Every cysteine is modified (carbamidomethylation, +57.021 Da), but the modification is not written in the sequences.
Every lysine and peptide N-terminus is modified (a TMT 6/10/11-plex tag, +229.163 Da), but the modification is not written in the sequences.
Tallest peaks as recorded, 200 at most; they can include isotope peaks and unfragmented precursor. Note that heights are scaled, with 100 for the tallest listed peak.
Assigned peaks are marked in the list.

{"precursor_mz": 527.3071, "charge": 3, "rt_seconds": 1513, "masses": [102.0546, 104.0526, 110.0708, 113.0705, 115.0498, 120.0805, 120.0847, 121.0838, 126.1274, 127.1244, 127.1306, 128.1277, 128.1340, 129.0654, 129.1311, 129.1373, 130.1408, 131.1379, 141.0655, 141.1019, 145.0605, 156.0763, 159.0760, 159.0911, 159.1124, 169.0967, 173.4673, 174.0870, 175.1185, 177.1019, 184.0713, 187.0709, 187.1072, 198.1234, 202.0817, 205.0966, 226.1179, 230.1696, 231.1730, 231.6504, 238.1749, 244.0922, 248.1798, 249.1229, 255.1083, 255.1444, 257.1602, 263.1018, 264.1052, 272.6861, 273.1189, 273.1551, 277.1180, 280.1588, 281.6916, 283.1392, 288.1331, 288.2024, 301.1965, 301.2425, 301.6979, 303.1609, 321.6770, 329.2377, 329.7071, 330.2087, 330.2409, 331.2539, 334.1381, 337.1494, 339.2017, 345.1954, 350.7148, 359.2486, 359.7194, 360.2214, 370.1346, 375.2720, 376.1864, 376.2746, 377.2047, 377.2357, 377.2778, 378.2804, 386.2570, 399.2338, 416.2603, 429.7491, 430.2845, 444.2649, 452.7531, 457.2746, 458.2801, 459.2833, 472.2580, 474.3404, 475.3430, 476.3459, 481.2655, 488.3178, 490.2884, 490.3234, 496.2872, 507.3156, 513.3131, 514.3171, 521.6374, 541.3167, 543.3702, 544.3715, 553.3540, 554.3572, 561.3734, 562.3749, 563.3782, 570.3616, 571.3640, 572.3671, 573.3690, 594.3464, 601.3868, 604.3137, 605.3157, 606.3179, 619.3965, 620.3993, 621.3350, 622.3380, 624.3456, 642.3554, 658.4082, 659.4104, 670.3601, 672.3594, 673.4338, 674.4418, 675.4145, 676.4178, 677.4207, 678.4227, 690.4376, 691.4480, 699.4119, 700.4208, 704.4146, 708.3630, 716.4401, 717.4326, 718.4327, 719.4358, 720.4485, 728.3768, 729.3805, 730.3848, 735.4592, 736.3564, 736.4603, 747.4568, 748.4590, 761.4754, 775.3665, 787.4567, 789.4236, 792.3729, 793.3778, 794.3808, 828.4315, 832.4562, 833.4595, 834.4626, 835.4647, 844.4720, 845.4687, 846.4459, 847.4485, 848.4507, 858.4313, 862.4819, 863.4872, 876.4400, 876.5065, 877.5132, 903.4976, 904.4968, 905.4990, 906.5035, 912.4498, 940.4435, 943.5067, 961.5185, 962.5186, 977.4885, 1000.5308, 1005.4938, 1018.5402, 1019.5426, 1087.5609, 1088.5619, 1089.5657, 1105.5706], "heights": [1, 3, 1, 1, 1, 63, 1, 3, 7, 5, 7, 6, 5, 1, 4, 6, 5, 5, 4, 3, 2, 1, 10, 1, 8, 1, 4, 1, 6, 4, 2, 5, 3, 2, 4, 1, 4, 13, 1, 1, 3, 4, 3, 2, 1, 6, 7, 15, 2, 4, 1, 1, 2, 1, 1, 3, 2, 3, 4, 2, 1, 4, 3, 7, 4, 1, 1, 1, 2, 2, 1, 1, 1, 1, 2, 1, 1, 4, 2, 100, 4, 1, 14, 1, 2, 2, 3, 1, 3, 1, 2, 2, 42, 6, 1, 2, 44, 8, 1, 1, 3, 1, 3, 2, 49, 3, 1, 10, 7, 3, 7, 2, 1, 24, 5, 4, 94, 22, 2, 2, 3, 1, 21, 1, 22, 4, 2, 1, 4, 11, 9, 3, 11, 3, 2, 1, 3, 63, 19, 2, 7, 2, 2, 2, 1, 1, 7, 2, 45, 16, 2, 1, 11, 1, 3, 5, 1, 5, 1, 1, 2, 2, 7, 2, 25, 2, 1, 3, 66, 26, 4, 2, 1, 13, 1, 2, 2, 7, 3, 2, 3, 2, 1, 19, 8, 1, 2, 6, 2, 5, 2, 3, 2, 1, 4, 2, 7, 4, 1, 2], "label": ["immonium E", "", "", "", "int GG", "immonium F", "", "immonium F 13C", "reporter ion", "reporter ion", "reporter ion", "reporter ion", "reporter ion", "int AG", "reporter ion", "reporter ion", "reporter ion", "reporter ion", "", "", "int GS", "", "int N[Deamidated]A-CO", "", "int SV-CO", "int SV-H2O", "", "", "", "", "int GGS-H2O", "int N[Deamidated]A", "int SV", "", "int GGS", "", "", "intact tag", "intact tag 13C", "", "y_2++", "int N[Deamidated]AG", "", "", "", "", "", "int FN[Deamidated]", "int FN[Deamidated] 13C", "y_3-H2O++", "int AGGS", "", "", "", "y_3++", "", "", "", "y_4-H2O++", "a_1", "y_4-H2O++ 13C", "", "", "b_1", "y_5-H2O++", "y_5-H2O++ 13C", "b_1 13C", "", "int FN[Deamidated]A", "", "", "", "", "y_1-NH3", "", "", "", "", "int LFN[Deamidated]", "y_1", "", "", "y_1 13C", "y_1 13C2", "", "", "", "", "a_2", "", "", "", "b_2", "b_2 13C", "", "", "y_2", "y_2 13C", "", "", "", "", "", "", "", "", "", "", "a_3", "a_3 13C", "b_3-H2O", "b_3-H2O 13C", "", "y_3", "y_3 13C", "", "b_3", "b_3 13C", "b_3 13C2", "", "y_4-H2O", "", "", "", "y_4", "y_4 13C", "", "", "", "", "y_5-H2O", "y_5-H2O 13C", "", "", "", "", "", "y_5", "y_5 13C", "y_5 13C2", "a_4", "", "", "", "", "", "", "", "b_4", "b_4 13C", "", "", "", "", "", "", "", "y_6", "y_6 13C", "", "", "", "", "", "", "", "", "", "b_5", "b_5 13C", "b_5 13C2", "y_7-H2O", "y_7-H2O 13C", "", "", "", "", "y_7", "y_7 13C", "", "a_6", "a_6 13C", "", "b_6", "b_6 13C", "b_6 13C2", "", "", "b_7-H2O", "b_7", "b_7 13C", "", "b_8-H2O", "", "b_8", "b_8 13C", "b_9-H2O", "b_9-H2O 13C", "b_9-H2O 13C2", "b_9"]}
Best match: VELFN[Deamidated]AGGSVK [almost certain, 99%]
Mods: deamidation on N5; Chemical formula: C66[13C]8H120N14[15N]2O21; Monoisotopic mass: 1578.9023 Da; Bonds covered: 10 of 10; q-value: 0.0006; Source protein: Cystathionine beta-synthase (CTHT_0022050, G0S402); Species: Chaetomium thermophilum

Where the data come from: The sample material stems from Thermochaetoides thermophila. Conditions of this sample: strain: CGMCC 3.17990; material: mycelium; medium: CCM medium; time: 3 days growth; temperature: 30, 50 and 55 °C mixed in one TMT set; fraction: 2. Digestion was done with trypsin. MS instrument: Q Exactive Plus | fragmentation: HCD.